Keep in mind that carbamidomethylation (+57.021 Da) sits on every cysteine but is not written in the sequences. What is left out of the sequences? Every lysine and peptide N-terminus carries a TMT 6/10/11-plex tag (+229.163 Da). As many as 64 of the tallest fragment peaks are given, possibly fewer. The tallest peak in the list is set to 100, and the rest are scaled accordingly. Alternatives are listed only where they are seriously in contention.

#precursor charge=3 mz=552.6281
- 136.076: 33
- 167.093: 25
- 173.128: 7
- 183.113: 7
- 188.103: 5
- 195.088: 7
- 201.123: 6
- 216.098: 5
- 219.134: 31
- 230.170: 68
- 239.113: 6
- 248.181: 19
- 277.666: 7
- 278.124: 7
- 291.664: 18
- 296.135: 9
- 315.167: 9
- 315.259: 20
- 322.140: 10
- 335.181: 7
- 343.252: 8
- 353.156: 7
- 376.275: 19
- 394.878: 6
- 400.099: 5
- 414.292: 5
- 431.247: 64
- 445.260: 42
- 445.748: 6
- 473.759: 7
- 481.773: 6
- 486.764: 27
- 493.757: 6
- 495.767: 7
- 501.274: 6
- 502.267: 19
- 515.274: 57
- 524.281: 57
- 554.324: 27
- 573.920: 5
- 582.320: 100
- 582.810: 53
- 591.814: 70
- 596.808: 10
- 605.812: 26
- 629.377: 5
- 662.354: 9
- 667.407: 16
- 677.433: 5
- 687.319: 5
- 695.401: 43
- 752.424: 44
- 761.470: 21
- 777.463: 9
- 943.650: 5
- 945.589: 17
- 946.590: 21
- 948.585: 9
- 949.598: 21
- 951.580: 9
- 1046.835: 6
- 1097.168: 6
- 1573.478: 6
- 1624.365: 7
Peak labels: imm(Y) (136.08), internal GH-CO (167.09), internal NT-CO (188.10), internal GH (195.09), y2-H2O (201.12), internal NT (216.10), y2 (219.13), tag ion (230.17), internal HT (239.11), internal GHT-H2O (278.12), b3²⁺ (291.66), internal GHT (296.14), y3-H2O (315.17), internal TGY (322.14), internal GHTG (353.16), b2 (445.26), b7-H2O²⁺ (486.76), b7²⁺ (495.77), b8-H2O²⁺ (515.27), b8²⁺ (524.28), a3 (554.32), b3 (582.32), b9-H2O²⁺ (596.81), b9²⁺ (605.81), b10²⁺ (662.35), a4 (667.41), b4 (695.40), b5 (752.42)
Assignment: TNHIGHTGYLNTV
Est. probability: 0.99
PTMs: only the fixed ones
Molecular formula: C70[13C]4H115N20[15N]O22
Matched intensity: 58%
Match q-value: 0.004
Protein: Small ribosomal subunit protein RACK1 (RACK1, P63244)
Location: 186-198
Observed mass: 1654.862 Da

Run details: Taxon: Homo sapiens. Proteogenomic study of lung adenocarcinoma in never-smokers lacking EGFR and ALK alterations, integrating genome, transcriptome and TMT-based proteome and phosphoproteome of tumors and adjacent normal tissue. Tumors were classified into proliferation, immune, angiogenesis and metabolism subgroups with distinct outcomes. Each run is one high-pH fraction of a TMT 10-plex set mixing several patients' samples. Experimental condition: material: lung tissue; clinical group: never-smoker lung adenocarcinoma without EGFR or ALK alteration; extract: tryptic peptides, high-pH reversed-phase fraction, global proteome; fraction: 12. Peptides were generated by digestion with trypsin. Which instrument and fragmentation? Q Exactive and HCD.